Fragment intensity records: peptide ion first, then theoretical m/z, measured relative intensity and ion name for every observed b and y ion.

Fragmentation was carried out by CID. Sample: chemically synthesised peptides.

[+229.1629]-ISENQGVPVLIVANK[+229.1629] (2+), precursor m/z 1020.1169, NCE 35
343.254(4) <b(1)>
376.276(5) <y(1)>
430.286(4) <b(2)>
490.319(9) <y(2)>
559.329(9) <b(3)>
561.356(17) <y(3)>
660.424(20) <y(4)>
673.372(8) <b(4)>
773.508(14) <y(5)>
801.430(15) <b(5)>
858.452(35) <b(6)>
886.592(14) <y(6)>
957.520(93) <b(7)>
985.661(2) <y(7)>
1054.573(1) <b(8)>
1082.714(100) <y(8)>
1153.641(12) <b(9)>
1181.782(4) <y(9)>
1238.803(16) <y(10)>
1266.725(10) <b(10)>
1366.862(4) <y(11)>
1379.810(12) <b(11)>
1478.878(8) <b(12)>
1480.905(7) <y(12)>
1549.915(4) <b(13)>
1609.948(2) <y(13)>
1663.958(3) <b(14)>
1696.979(7) <y(14)>

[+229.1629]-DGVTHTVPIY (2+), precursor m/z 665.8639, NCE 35
295.165(2) <y(2)>
345.197(1) <b(1)>
370.200(2) <b(5) 2+>
392.218(55) <y(3)>
420.724(10) <b(6) 2+>
470.258(17) <b(7) 2+>
491.286(4) <y(4)>
501.287(2) <b(3)>
518.785(8) <b(8) 2+>
575.327(36) <b(9) 2+>
602.335(4) <b(4)>
739.394(5) <b(5)>
840.441(10) <b(6)>
939.510(100) <b(7)>